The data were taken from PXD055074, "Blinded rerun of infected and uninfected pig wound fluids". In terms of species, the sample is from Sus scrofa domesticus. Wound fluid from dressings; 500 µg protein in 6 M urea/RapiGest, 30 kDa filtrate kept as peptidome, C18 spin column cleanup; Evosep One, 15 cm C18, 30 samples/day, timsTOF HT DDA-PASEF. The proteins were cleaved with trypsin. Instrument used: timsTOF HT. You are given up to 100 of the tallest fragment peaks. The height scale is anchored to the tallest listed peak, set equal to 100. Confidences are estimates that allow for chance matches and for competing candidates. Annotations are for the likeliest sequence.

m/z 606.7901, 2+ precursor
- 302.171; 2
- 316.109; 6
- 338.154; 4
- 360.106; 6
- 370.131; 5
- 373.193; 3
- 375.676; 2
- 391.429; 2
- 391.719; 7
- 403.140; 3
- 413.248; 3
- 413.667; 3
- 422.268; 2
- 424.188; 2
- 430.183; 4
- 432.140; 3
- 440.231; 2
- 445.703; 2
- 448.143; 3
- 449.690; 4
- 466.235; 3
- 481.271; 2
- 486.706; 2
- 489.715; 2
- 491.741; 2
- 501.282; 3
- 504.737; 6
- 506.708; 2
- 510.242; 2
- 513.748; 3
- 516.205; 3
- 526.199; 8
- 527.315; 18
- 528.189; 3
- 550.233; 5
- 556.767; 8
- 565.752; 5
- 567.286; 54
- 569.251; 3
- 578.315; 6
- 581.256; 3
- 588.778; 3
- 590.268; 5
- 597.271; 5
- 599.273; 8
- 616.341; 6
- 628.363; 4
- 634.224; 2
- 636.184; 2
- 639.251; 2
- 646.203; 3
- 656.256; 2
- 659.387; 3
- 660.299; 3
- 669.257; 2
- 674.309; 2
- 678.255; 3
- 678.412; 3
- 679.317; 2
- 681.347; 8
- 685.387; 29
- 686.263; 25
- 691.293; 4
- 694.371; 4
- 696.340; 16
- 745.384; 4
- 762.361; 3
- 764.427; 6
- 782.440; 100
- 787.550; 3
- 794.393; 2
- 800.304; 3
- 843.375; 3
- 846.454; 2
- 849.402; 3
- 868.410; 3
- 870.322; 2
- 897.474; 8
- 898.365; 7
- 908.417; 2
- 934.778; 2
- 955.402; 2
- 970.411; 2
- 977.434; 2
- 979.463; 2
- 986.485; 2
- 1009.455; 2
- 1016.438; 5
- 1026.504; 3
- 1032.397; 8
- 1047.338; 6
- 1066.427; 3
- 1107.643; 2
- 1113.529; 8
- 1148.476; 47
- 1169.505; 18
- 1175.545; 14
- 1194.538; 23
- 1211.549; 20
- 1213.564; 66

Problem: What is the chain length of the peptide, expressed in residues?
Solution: 12 residues long.

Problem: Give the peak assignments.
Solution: 302.171 [y3 +PVS]; 527.315 [y5 +PK]; 628.363 [y6 +T]; 685.387 [y7 +G]; 782.440 [y8 +P]; 391.719 [y8++]; 897.474 [y9 +D]; 1026.504 [y10 +E]; 316.109 [b3 +ADE]; 528.189 [b5 +DP]; 686.263 [b7 +GT]; 504.737 [b10++ +PKP]; 764.427 [y8-H2O]; 440.231 [y9-H2O++]

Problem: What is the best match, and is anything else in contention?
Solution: ADEDPGTPKPVS - very strong